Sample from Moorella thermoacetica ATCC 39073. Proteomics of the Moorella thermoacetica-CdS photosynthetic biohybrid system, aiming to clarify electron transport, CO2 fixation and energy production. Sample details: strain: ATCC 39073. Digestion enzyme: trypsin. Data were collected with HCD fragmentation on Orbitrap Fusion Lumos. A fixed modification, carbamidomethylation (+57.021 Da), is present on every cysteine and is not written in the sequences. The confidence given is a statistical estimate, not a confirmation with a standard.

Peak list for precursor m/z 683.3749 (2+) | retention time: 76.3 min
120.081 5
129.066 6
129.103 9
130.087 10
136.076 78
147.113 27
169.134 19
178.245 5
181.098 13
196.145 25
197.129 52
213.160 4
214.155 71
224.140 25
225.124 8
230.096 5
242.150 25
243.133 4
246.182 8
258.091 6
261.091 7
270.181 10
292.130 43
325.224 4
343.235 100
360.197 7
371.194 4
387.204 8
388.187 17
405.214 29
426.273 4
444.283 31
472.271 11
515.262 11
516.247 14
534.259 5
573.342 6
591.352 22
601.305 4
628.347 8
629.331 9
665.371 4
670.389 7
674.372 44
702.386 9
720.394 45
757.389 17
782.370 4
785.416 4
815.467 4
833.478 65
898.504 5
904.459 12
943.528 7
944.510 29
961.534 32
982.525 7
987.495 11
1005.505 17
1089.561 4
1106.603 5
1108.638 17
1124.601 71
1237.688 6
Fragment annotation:
120.08,Imm-F
129.10,y1-H2O
130.09,y1-NH3
136.08,Imm-Y
147.11,y1
169.13,internal PV-CO
197.13,internal PV
214.16,a2
224.14,b2-H2O
225.12,b2-NH3
242.15,b2
243.13,internal LE
246.18,y2
292.13,internal YQ
325.22,y3-H2O
343.24,y3
371.19,internal QLE
387.20,b3-H2O
388.19,b3-NH3
405.21,b3
426.27,y4-H2O
444.28,y4
472.27,y8-H2O++
515.26,b4-H2O
516.25,b4-NH3
534.26,internal YQLE
573.34,y5-H2O
591.35,y5
628.35,b5-H2O
629.33,b5-NH3
674.37,precursor-H2O++
702.39,y6-H2O
720.39,y6
757.39,b6-H2O
815.47,y7-H2O
833.48,y7
904.46,b7-H2O
943.53,y8-H2O
944.51,y8-NH3
961.53,y8
1005.51,b8-H2O
1124.60,y9
1237.69,y10
Plausible peptides:
1. QLYQLEFTPVK (confidence 99%)
Chemical formula: C65H100N14O18
Precursor mass error: +0.9 ppm
Share of listed intensity explained: 86%
Backbone bonds with an ion: 10 of 10
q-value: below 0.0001
Neutral mass: 1364.735 Da
Stretches of unproven order: none